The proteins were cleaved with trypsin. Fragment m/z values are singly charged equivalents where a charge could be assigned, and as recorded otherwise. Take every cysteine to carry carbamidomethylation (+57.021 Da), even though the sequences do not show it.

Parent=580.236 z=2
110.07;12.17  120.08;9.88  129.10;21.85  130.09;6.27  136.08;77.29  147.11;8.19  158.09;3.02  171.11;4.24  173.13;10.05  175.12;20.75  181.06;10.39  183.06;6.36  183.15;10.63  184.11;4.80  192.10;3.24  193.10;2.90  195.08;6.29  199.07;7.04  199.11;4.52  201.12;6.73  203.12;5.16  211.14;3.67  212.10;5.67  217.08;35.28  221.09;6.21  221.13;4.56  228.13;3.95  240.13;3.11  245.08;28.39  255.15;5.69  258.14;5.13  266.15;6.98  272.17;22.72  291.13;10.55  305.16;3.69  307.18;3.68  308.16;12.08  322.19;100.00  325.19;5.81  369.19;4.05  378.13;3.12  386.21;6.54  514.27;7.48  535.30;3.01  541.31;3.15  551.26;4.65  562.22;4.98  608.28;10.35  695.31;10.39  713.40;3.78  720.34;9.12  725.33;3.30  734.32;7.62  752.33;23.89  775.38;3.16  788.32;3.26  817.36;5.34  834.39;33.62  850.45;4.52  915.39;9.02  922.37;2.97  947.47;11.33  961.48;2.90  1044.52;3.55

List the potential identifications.
DEYGSGGGN(+0.98)FR (99%)

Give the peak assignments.
- y1, 175.12
- y2, 322.19
- y5, 551.26
- y6, 608.28
- y7, 695.31
- y8, 752.33
- y9, 915.39
- b2, 245.08
- y1-NH3, 158.09
- y2-NH3, 305.16
- y8-H2O, 734.32
- a2, 217.08
- int. YG-CO, 193.10
- int. YG, 221.09
- imm(F), 120.08
- imm(Y), 136.08

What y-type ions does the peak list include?
y1, y2, y5, y6, y7, y8 and y9.

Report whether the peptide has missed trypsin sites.
No.

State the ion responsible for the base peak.
m/z 322.19 is assigned as y2, that is, the last 2 residues (FR), charge 1+.